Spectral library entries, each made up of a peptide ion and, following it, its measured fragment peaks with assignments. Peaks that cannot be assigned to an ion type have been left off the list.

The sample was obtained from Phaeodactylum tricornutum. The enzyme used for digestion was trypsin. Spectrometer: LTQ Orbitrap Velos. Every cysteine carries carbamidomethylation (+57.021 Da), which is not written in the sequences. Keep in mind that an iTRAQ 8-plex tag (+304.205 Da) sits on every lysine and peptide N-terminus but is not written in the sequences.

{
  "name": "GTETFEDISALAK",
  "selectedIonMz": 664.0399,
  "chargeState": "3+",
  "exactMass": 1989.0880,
  "msms": [[102.055, 7, "imm E"], [305.210, 19, "whole tag"], [392.143, 10, "internal FED"], [451.315, 58, "y1"], [522.352, 82, "y2"], [592.322, 18, "b3"], [635.437, 39, "y3"], [675.361, 13, "b4-H2O"], [693.370, 38, "b4"], [706.471, 19, "y4"], [793.505, 35, "y5"], [840.439, 26, "b5"], [969.481, 24, "b6"], [1066.501, 6, "b7-H2O"], [1084.506, 100, "b7"], [1197.587, 8, "b8"], [1266.609, 9, "b9-H2O"]]
}
Reliability: very high, 99%

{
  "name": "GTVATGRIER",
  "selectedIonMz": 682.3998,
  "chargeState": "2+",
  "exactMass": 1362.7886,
  "msms": [[112.087, 14, "imm R-NH3"], [175.119, 97, "y1"], [305.209, 17, "whole tag"], [362.231, 41, "b1"], [417.245, 11, "y3"], [435.283, 13, "a2"], [445.267, 14, "b2-H2O"], [463.275, 24, "b2"], [474.280, 16, "b7++"], [562.347, 24, "b3"], [595.344, 15, "b9++"], [633.384, 18, "b4"], [673.393, 26, "p-H2O++"], [673.888, 100, "p-NH3++"], [714.392, 12, "y6-NH3"], [734.428, 10, "b5"], [785.429, 18, "y7-NH3"], [802.451, 13, "y7"], [884.498, 12, "y8-NH3"], [930.531, 12, "b7-NH3"], [985.547, 10, "y9-NH3"], [1161.681, 20, "a9"], [1189.681, 14, "b9"]]
}
Reliability: very high, 99%

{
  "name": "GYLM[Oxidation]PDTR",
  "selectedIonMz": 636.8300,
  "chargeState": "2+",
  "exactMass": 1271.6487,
  "msms": [[112.087, 3, "imm R-NH3"], [136.076, 6, "imm Y"], [175.119, 21, "y1"], [259.140, 11, "y2-NH3"], [276.167, 100, "y2"], [305.210, 7, "whole tag"], [362.232, 15, "b1"], [471.220, 9, "y4-NH3"], [488.247, 6, "y4"], [497.301, 16, "a2"], [525.295, 20, "b2"], [571.284, 3, "y5-CH4SO"], [604.831, 11, "p-CH4SO++"], [610.382, 6, "a3"], [684.368, 3, "y6-CH4SO"], [721.417, 6, "b4-CH4SO"], [847.431, 3, "y7-CH4SO"], [933.500, 7, "b6-CH4SO"]]
}
Reliability: very high, 98%

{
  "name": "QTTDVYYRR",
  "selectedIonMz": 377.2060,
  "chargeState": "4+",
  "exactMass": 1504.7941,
  "msms": [[101.071, 21, "imm Q"], [136.076, 11, "imm Y"], [175.119, 22, "y1"], [305.211, 23, "whole tag"], [329.178, 8, "y4++"], [433.268, 18, "b1"], [436.225, 51, "y6++"], [477.258, 8, "y3-NH3"], [486.749, 53, "y7++"], [528.270, 8, "y8-H2O++"], [537.273, 100, "y8++"], [640.320, 19, "y4-NH3"], [657.348, 4, "y4"], [739.388, 6, "y5-NH3"], [854.423, 8, "y6-NH3"]]
}
Reliability: very high, 99%

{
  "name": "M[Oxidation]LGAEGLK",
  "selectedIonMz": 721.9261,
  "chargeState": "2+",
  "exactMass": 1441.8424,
  "msms": [[305.209, 53, "whole tag"], [451.315, 100, "y1"], [452.246, 96, "b1"], [501.330, 33, "b2-CH4SO"], [558.351, 50, "b3-CH4SO"], [564.399, 19, "y2"], [565.331, 15, "b2"], [621.421, 48, "y3"], [629.391, 39, "b4-CH4SO"], [689.923, 43, "p-CH4SO++"], [693.383, 18, "b4"], [750.460, 17, "y4"], [758.428, 25, "b5-CH4SO"], [815.453, 45, "b6-CH4SO"], [821.505, 21, "y5"], [878.528, 35, "y6"], [928.533, 24, "b7-CH4SO"], [991.603, 24, "y7"]]
}
Reliability: very high, 99%

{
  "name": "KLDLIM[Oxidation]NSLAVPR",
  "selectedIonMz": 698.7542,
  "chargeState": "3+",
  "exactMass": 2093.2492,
  "msms": [[175.119, 7, "y1"], [255.145, 6, "y2-NH3"], [272.172, 9, "y2"], [305.210, 5, "whole tag"], [369.257, 20, "b1++"], [425.799, 6, "b2++"], [442.279, 4, "y4"], [483.312, 59, "b3++"], [539.854, 17, "b4++"], [555.365, 3, "y5"], [596.397, 14, "b5++"], [642.394, 5, "y6"], [661.413, 3, "b6-NH3++"], [669.913, 4, "b6++"], [677.422, 100, "p-CH4SO+++"], [692.750, 7, "p-H2O+++"], [756.435, 10, "y7"], [770.449, 4, "b8++"], [827.000, 3, "b9++"], [839.472, 14, "y8-CH4SO"], [862.510, 4, "b10++"], [903.471, 8, "y8"], [952.558, 5, "y9-CH4SO"], [1016.548, 3, "y9"], [1065.642, 10, "y10-CH4SO"], [1129.640, 6, "y10"], [1180.671, 5, "y11-CH4SO"], [1293.750, 5, "y12-CH4SO"], [1357.757, 2, "y12"]]
}
Reliability: very high, 99%